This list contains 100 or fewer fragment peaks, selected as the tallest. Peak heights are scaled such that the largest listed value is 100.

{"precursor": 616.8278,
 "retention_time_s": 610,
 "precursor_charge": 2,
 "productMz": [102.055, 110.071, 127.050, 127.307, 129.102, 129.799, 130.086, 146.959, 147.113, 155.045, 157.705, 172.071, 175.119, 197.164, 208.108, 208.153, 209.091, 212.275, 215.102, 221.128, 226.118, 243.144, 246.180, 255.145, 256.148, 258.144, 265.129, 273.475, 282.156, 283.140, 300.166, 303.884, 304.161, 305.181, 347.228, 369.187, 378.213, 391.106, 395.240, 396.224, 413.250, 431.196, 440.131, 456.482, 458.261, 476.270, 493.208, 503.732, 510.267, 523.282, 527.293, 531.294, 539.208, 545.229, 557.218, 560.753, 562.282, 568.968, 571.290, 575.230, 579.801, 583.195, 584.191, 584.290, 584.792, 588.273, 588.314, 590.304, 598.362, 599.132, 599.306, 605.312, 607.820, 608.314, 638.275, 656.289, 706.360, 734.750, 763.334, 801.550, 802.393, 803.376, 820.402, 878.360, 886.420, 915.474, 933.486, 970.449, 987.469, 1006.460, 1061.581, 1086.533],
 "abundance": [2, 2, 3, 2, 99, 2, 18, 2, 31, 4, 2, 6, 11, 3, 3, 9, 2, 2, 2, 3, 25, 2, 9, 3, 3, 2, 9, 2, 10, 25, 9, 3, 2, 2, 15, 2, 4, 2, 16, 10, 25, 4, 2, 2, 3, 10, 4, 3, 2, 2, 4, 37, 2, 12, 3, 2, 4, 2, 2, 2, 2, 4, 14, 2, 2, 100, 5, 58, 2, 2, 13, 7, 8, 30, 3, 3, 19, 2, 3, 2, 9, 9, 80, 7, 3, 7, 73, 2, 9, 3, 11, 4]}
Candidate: GNKLNTEETVK
How sure: firm
Other candidates: n/a
Mods: none
Theoretical neutral mass: 1231.6408 Da
Mass error: +0.2 ppm
Share of listed intensity explained: 63%
Cleavages seen: 10 of 10
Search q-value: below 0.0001
Protein: Phosphatidylinositol 4,5-bisphosphate 3-kinase catalytic subunit beta isoform (PIK3CB, P42338)
Observed mass: 1231.641 Da
What each peak is: 147.113: y(1), 246.180: y(2), 347.228: y(3), 476.270: y(4), 605.312: y(5), 706.360: y(6), 820.402: y(7), 933.486: y(8), 1061.581: y(9), 531.294: y(9)^2+, 588.314: y(10)^2+, 172.071: b(2), 300.166: b(3), 413.250: b(4), 527.293: b(5), 886.420: b(8), 987.469: b(9), 1086.533: b(10), 129.102: y(1)-H2O, 130.086: y(1)-NH3, 458.261: y(4)-H2O, 802.393: y(7)-H2O, 803.376: y(7)-NH3, 915.474: y(8)-H2O, 579.801: y(10)-NH3^2+, 155.045: b(2)-NH3, 282.156: b(3)-H2O, 283.140: b(3)-NH3, 395.240: b(4)-H2O, 396.224: b(4)-NH3, 510.267: b(5)-NH3, 255.145: b(5)-H2O^2+, 970.449: b(9)-NH3, 607.820: p-H2O^2+, 608.314: p-NH3^2+, 243.144: int(NK), 102.055: Imm-E

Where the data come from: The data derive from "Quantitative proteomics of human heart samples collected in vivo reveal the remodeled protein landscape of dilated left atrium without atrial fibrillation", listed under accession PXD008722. Source organism: Homo sapiens. Sample details: material: right atrium biopsy; clinical group: mitral valve regurgitation; fraction: 6. Proteins were subjected to digestion with trypsin. The peptide ions were fragmented by HCD; the mass spectrometer was Q Exactive.